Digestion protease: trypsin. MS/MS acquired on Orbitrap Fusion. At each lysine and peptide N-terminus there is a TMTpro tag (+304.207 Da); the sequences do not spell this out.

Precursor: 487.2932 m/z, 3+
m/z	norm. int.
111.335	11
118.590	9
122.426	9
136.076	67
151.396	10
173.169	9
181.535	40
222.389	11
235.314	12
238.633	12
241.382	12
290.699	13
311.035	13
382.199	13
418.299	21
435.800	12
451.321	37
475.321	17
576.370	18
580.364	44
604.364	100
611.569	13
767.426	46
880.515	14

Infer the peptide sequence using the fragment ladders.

Precursor (3+) at m/z 487.2932: neutral mass 1458.858 Da.

b series, N-terminal residue first, counted from a proton (1.007):
b1 418.299: +417.292 = L/I with the terminal +304.21
b2 475.321: +57.022 = G
b3 604.364: +129.043 = E
b4 767.426: +163.062 = Y
b5 880.515: +113.089 = L/I
Subtract the last b ion from the whole peptide (MH+, less water): 561.34 = a gap that could be E + K(+304.21)

These singly charged ions give only part of the sequence: LGEYL<gap 561.34>. Leu and Ile weigh the same, so both are written L.

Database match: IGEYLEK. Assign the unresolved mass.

561.34: EK(tmtpro), 561.345 by calculation
Total: 1458.858 Da calculated, 1458.858 Da from the precursor.

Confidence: high
Explained peaks:
136.08  imm. Y
418.30  b1
451.32  y1
475.32  b2
576.37  a3
580.36  y2
604.36  b3
767.43  b4
880.52  b5